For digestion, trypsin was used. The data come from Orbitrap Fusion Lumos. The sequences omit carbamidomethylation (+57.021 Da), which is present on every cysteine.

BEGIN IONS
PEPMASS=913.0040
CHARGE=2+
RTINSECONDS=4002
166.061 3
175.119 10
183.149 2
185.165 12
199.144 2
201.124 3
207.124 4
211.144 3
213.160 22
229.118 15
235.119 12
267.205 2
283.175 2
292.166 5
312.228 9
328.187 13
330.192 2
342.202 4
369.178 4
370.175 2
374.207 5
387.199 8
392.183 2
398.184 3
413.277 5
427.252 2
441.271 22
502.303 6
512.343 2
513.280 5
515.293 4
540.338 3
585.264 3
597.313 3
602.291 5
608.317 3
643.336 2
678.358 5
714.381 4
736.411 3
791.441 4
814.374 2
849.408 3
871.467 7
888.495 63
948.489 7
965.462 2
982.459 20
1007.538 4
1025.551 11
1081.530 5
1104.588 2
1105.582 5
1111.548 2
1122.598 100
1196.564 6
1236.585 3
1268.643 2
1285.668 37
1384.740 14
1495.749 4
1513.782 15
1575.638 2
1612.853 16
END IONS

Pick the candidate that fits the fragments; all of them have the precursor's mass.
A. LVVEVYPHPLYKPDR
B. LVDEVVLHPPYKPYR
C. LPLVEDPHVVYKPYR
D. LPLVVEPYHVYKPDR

(A)

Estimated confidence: secure, 99%
Assigned peaks: 175.119 y1, 387.199 y3, 515.293 y4, 678.358 y5, 791.441 y6, 888.495 y7, 1025.551 y8, 513.280 y8 2+, 1122.598 y9, 1285.668 y10, 643.336 y10 2+, 1384.740 y11, 1513.782 y12, 1612.853 y13, 213.160 b2, 312.228 b3, 441.271 b4, 540.338 b5, 370.175 y3-NH3, 871.467 y7-NH3, 1007.538 y8-H2O, 1104.588 y9-H2O, 1105.582 y9-NH3, 1268.643 y10-NH3, 185.165 a2, 413.277 a4, 512.343 a5, 183.149 PL-CO internal, 199.144 VV internal, 201.124 VE-CO internal, 207.124 PH-CO internal, 211.144 PL internal, 229.118 VE internal, 235.119 PH internal, 292.166 YK internal, 328.187 VVE internal, 374.207 PLY internal, 392.183 EVY internal, 398.184 YPH internal, 427.252 VVEV internal, 502.303 PLYK internal, 608.317 PHPLY internal, 714.381 PLYKPD internal, 736.411 PHPLYK internal